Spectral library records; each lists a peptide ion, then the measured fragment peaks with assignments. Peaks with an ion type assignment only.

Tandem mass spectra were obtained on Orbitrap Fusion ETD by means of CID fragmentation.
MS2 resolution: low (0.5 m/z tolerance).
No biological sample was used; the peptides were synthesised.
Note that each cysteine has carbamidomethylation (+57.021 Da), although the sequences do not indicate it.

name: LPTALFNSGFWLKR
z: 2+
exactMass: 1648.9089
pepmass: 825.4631
ion at 816.7, 100 [p-H2O^2]
ion at 769.1, 96 [y13^2]
ion at 1154.6, 87 [y9]
ion at 1155.6, 65 [y9 isotope]
ion at 1007.5, 59 [y8]
ion at 1008.5, 37 [y8 isotope]
ion at 893.5, 30 [y7]
ion at 720.6, 28 [y12^2]
ion at 1267.6, 28 [y10]
ion at 806.4, 26 [y6]
ion at 1268.7, 20 [y10 isotope]
ion at 383.3, 17 [b4]
ion at 669.8, 16 [y11^2]
ion at 894.5, 16 [y7 isotope]
ion at 602.4, 15 [y4]
ion at 468.3, 15 [a5]
ion at 634.6, 13 [y10^2]
ion at 1439.7, 13 [y12]
//
How sure: 99%

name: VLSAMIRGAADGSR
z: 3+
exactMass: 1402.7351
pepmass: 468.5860
ion at 596.3, 100 [y12^2]
ion at 462.8, 81 [p-H2O^3]
ion at 450.3, 24 [b9^2]
ion at 213.2, 21 [b2]
ion at 185.1, 16 [a2]
ion at 652.9, 12 [y13^2]
ion at 587.5, 11 [y12-H2O^2 or a6]
ion at 517.5, 11 [y10^2]
ion at 553.0, 11 [y11^2]
ion at 434.4, 8 [y4]
//
How sure: 99%